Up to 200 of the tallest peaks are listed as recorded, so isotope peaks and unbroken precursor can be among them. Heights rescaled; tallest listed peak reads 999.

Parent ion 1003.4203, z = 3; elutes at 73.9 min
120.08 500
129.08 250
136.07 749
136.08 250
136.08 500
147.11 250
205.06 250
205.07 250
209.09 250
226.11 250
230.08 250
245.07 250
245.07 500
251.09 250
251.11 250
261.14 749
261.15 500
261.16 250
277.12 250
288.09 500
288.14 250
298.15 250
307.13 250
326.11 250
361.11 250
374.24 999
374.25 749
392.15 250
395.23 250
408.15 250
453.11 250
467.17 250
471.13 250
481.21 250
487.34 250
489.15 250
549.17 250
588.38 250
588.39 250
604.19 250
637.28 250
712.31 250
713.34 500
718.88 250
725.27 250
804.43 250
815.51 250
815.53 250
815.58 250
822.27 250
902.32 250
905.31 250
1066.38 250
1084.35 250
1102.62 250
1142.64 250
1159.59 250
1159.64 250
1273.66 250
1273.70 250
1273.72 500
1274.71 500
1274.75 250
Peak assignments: 261.16 (y(2)), 374.24 (y(3)), 588.38 (y(5)), 815.51 (y(7)), 1159.59 (y(11)), 1273.66 (y(13)), 205.07 (b(2)), 1084.35 (b(9)), 288.14 (b(3)-CH4SO), 822.27 (b(7)-H2O), 136.08 (imm. Y)
First choice: GM[Oxidation]FEDEDEDEDEDYGGGGDDLNTLLNK
Conf.: 0.90
Formula: C122H178N30O57S
Monoisotopic mass: 3007.1673 Da
Mass error: +23.8 ppm
Explained intensity: 18%
Protein: PF6 protein (CHLRE_10g434400v5, Q9ATK5)
Species: Chlamydomonas reinhardtii

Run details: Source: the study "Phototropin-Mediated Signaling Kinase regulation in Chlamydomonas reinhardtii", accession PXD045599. Derived from Chlamydomonas reinhardtii. Proteolysis: trypsin. Mass spectrometer: TripleTOF 5600.